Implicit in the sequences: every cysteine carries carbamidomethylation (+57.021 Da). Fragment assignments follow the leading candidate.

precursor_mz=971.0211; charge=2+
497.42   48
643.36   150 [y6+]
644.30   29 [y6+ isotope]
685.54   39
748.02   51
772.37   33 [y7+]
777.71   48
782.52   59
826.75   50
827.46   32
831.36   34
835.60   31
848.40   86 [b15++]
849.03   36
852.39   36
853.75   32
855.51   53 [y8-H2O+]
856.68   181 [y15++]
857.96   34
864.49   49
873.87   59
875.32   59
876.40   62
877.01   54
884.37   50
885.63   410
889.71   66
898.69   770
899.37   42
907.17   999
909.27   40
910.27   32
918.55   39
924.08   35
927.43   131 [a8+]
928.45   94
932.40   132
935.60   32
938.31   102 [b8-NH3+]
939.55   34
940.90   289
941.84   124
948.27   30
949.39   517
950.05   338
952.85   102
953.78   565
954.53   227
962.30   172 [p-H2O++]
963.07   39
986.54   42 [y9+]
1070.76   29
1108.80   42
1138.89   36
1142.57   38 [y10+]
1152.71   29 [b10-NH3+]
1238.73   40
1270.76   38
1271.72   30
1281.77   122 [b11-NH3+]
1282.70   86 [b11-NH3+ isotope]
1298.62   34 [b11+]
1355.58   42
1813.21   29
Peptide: [Carbamyl]-GEWVRGARLTEPVSNVK (35%)

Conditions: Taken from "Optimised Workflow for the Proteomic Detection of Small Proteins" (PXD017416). The sample was sourced from Bacillus subtilis subsp. subtilis str. 168. Recorded for this sample: strain: 168 trp+; material: cells; extract: Lys-C digest; method: LTQ Orbitrap Elite, CID. Fragmentation was carried out by CID. Expect fragment mass errors of up to 0.5 m/z.